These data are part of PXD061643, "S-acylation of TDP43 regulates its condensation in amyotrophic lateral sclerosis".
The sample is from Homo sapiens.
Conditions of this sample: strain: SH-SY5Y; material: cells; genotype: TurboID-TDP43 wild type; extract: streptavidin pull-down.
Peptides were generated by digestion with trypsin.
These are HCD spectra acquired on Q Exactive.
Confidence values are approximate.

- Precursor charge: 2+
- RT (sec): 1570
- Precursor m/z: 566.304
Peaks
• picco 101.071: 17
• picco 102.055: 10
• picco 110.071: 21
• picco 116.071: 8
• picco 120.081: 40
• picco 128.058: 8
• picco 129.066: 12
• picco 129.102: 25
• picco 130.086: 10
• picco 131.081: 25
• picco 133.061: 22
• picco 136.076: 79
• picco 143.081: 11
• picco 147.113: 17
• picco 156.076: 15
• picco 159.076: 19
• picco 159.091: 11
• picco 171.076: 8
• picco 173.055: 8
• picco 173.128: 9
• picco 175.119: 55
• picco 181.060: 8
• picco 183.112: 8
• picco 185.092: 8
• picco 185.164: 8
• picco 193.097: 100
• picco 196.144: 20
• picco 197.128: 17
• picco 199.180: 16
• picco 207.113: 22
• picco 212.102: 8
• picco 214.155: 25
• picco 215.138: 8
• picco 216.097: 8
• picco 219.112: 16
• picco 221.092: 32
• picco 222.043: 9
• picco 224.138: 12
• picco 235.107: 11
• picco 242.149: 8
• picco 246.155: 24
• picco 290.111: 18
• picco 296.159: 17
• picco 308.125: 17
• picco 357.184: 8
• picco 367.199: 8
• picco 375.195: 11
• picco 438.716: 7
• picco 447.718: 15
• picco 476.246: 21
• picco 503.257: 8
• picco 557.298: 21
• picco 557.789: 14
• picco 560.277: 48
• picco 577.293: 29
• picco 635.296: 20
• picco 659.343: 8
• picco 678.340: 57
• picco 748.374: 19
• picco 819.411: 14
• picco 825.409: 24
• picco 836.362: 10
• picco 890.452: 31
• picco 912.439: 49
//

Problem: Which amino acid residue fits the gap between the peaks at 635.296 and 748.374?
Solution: Measured gap 113.078 versus residue mass 113.084: a match to leucine or isoleucine (L/I).

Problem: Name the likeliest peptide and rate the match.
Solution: QLAALNC[Carbamidomethyl]SVR (99%)

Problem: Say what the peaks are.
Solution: a1 (101.071), y1 (175.119), a2 (214.155), b2-H2O (224.138), b2 (242.149), b3-NH3 (296.159), b4-NH3 (367.199), precursor-H2O 2+ (557.298), precursor-NH3 2+ (557.789), y5 (635.296), y6 (748.374), y7 (819.411), y8 (890.452)
Looks chimeric with: GYSFTTTAER [z=2] - b2 (221.092), b3 (308.125), y3 (375.195), y4 (476.246), y5 (577.293), y6 (678.340), y7 (825.409), y8 (912.439)